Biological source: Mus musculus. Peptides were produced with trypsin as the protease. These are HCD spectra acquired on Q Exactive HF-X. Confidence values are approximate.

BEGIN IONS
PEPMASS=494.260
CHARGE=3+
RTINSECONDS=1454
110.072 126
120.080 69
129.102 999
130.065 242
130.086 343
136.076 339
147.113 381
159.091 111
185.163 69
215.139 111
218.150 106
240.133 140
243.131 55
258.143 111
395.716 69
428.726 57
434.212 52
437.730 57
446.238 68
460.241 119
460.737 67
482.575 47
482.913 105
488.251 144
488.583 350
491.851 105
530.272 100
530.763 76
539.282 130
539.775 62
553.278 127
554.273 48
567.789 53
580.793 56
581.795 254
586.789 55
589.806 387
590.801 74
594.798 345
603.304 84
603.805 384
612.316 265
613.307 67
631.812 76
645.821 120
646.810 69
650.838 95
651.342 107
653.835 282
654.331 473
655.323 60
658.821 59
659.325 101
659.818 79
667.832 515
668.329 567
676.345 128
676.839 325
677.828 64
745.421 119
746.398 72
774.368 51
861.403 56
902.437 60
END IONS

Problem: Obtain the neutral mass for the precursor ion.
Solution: (m/z − 1.00728) × 3 = 1479.758 Da.

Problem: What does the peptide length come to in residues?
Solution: 11 residues.

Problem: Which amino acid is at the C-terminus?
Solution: Lysine, written K.

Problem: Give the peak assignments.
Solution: 147.113 y1 +K | 434.212 b3 +YNR | 395.716 b6^2 +ISR | 460.241 b7^2 +E | 553.278 b8^2 +W | 603.805 b9^2 +T | 667.832 b10^2 +Q | 129.102 y1-H2O | 130.086 y1-NH3 | 258.143 y2-NH3 | 650.838 y10-NH3^2 | 530.272 b4-NH3 | 902.437 b7-NH3 | 594.798 b9-H2O^2 | 658.821 b10-H2O^2 | 659.325 b10-NH3^2 | 488.251 precursor-H2O^3 | 488.583 precursor-NH3^3 | 136.076 immonium Y | 159.091 immonium W | 651.342 y10-NH3^2 isotope | 668.329 b10^2 isotope

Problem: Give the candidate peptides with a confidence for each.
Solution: YNRISREWTQK (prob. 0.99)